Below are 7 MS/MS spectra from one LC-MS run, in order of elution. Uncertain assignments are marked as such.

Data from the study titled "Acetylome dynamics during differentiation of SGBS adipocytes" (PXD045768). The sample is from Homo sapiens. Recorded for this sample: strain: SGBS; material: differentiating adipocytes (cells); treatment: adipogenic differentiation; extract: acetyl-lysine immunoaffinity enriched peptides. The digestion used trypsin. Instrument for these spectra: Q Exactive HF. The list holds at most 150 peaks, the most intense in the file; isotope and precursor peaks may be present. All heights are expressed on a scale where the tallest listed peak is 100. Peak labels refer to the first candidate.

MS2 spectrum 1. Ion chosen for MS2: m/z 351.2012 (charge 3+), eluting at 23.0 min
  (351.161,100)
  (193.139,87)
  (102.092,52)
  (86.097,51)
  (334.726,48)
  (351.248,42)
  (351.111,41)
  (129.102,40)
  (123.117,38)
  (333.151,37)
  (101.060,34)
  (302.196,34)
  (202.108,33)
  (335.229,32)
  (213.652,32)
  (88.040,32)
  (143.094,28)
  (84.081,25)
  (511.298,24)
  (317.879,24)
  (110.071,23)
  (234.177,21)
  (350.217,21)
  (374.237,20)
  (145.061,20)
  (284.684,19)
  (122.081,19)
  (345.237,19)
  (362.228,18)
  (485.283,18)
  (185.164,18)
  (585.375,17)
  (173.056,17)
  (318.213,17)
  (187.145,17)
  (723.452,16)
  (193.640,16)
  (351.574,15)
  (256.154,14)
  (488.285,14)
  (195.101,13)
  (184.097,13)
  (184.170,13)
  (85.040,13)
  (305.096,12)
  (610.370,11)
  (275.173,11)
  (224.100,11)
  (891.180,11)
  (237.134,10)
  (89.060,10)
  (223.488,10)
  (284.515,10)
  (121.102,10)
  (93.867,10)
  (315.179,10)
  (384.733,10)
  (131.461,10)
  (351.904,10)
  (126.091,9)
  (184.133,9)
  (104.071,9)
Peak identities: [(275.173, "y2"), (374.237, "y3"), (511.298, "y4"), (256.154, "y4^2+"), (610.370, "y5"), (723.452, "y6"), (362.228, "y6^2+"), (173.056, "b2"), (129.102, "y1-H2O"), (88.040, "a1"), (145.061, "a2"), (350.217, "LVH internal"), (84.081, "imm. K-NH3"), (86.097, "imm. L/I"), (110.071, "imm. H")]
Possible sequences: {"DGGVLVHVQK": "fairly confident, 90%"}
Bonds covered: 6 of 9
Protein: Fatty acid-binding protein, adipocyte (FABP4, P15090)
Protein's organism: Homo sapiens
Measured neutral mass: 1050.582 Da

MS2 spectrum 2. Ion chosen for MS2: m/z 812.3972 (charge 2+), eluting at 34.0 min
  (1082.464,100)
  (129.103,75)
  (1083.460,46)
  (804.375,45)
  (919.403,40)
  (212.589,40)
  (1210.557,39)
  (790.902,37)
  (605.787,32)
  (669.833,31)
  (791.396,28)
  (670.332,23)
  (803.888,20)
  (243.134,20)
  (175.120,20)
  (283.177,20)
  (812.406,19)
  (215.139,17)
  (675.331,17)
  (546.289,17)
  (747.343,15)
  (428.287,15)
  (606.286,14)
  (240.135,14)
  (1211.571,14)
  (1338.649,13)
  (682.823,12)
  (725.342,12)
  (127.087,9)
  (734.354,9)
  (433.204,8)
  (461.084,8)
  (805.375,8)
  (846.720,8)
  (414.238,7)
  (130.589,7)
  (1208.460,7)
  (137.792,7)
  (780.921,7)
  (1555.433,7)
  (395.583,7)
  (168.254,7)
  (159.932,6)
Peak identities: [(175.120, "y1"), (433.204, "y3"), (546.289, "y4"), (675.331, "y5"), (804.375, "y6"), (919.403, "y7"), (1082.464, "y8"), (1210.557, "y9"), (605.787, "y9^2+"), (243.134, "b2"), (215.139, "a2"), (606.286, "y9^2+ M+1"), (805.375, "y6 M+1"), (1083.460, "y8 M+1")]
Possible sequences: {"IEK[Acetyl]KYDEELEER via the M+1 peak": "leaning, 70%", "[Acetyl]-IEKKYDEELEER via the M+1 peak": "doubtful, 25%"}
The peaks do not settle the modification site.
Protein: Transgelin (TAGLN, Q01995)
Protein's organism: Homo sapiens
Measured neutral mass: 1622.780 Da (M+1 peak)

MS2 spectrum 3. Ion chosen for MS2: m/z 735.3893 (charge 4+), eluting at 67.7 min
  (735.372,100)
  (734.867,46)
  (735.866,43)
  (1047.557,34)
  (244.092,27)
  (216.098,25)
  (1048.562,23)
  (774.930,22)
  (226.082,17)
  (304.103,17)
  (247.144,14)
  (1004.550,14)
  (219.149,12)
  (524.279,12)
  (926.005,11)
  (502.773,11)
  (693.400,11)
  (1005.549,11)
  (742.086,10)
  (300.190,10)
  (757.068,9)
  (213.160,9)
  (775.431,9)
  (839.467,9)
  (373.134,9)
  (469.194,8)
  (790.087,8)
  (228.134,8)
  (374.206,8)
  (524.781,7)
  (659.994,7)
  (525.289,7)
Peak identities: [(247.144, "y3^2+"), (693.400, "y5"), (1047.557, "y8"), (524.279, "y8^2+"), (774.930, "y12^2+"), (244.092, "b2"), (373.134, "b3"), (226.082, "b2-H2O"), (216.098, "a2"), (213.160, "LV internal"), (228.134, "VQ internal"), (300.190, "SLV internal"), (374.206, "PIY internal"), (524.781, "y8^2+ M+1"), (775.431, "y12^2+ M+1"), (1048.562, "y8 M+1")]
Possible sequences: {"NEESLVFVQTDKPIYKPEQTVK[Carbamyl]FR": "doubtful, 30%"}
Measured neutral mass: 2937.528 Da

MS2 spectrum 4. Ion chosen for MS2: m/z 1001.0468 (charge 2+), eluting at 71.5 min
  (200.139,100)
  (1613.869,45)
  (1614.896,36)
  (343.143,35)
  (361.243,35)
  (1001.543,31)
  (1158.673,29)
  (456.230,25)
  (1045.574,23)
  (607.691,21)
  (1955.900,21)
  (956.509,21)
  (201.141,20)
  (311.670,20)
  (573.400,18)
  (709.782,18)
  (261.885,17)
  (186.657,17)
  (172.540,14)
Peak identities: [(361.243, "y3"), (573.400, "y5"), (1045.574, "y10"), (1158.673, "y11"), (1613.869, "y15"), (956.509, "b9"), (343.143, "PNM internal"), (456.230, "PNMI internal")]
Possible sequences: {"GMAKPNMIISVNGDVITIK": "fairly confident, 90%"}
Bonds covered: 5 of 18
Protein: Fatty acid-binding protein, adipocyte (FABP4, P15090)
Protein's organism: Homo sapiens
Measured neutral mass: 2000.079 Da

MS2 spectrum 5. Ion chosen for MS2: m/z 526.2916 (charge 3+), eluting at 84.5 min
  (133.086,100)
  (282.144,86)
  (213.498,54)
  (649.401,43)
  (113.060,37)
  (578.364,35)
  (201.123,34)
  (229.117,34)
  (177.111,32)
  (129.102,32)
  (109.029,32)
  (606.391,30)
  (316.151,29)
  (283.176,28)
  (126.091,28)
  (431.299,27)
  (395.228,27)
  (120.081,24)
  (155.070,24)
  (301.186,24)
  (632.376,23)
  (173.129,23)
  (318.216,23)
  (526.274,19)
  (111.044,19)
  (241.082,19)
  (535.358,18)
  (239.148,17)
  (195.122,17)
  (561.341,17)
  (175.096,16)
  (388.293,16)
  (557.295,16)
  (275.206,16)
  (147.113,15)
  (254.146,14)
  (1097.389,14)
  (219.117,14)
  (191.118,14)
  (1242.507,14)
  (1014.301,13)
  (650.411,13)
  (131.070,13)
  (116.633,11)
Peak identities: [(147.113, "y1"), (318.216, "y2"), (431.299, "y3"), (578.364, "y4"), (649.401, "y5"), (229.117, "b2"), (316.151, "b3"), (557.295, "b5"), (129.102, "y1-H2O"), (301.186, "y2-NH3"), (561.341, "y4-NH3"), (632.376, "y5-NH3"), (201.123, "a2"), (120.081, "imm. F")]
Possible sequences: {"VESLQEEIAFLK[Carbamyl]K": "fairly confident, 90%"}
Bonds covered: 8 of 12
Protein: Vimentin (VIM, P08670)
Protein's organism: Homo sapiens
Measured neutral mass: 1575.853 Da

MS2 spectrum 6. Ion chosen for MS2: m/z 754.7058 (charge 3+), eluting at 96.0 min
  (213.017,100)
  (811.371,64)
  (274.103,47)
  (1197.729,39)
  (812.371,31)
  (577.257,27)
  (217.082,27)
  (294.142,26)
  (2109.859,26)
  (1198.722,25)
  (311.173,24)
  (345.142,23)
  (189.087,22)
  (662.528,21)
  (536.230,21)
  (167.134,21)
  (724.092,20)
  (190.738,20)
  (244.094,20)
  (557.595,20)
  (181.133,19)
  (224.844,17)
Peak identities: [(577.257, "y4"), (811.371, "y6"), (217.082, "b2"), (274.103, "b3"), (345.142, "b4"), (189.087, "a2"), (244.094, "DGA internal"), (812.371, "y6 M+1")]
Possible sequences: {"TDGALLVNAMFFK[Acetyl]PHWDEK via the M+1 peak": "leaning, 80%", "TDGALLVN[Deamidated]AMFFK[Acetyl]PHWDEK": "doubtful, 5%"}
A deamidated peptide is hard to tell from a heavier isotope of the unmodified one.
Protein: Serpin H1 (SERPINH1, P50454)
Protein's organism: Homo sapiens
Measured neutral mass: 2261.096 Da (M+1 peak)

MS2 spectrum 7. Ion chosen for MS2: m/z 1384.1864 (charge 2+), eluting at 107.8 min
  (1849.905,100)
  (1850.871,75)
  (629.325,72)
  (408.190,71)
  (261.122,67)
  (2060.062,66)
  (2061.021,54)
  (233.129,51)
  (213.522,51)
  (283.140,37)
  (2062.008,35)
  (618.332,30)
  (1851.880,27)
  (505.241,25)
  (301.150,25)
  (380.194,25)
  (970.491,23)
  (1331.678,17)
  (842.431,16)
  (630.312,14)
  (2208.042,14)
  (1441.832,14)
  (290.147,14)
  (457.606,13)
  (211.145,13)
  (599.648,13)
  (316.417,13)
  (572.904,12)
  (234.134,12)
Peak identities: [(290.147, "y2"), (629.325, "y5"), (842.431, "y7"), (970.491, "y8"), (1331.678, "y11"), (1849.905, "y15"), (2060.062, "y17"), (408.190, "PYF internal"), (505.241, "PYFP internal"), (618.332, "PYFPI internal")]
Possible sequences: {"EK[Acetyl]PYFPIPEEYTFIQNVPLEDR via the M+1 peak": "fairly confident, 90%"}
Bonds covered: 7 of 21
Protein: Heterogeneous nuclear ribonucleoprotein U (HNRNPU, Q00839)
Protein's organism: Homo sapiens
Measured neutral mass: 2766.358 Da (M+1 peak)